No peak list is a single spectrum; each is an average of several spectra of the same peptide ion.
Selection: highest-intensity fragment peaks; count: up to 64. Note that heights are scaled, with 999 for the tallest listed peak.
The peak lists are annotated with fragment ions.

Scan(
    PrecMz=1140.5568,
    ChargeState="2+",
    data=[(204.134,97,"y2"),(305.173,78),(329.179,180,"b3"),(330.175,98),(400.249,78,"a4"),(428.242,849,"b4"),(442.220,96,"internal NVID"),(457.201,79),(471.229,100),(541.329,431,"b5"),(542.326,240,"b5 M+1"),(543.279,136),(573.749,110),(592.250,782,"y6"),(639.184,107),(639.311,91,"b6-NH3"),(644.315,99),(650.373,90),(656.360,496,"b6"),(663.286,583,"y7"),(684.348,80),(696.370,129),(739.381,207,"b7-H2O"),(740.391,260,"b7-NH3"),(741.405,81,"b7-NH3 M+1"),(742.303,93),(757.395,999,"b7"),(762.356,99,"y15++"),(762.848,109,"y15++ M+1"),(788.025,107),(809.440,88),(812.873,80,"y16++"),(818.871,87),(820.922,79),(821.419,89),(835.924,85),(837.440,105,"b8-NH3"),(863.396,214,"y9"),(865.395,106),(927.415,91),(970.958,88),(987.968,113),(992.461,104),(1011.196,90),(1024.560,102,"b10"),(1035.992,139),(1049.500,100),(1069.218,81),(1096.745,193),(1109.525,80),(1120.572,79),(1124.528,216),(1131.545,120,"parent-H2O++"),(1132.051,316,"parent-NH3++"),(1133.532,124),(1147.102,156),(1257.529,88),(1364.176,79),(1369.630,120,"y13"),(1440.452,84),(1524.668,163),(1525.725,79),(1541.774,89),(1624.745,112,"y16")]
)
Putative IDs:
1. TINVIDTPGLFDMSIASDDAGK (99%)
Modified residues: none; Share of listed intensity explained: 63%; Bond coverage: 11 of 21

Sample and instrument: Species sampled: Zea mays. Method used for fragmentation: CID.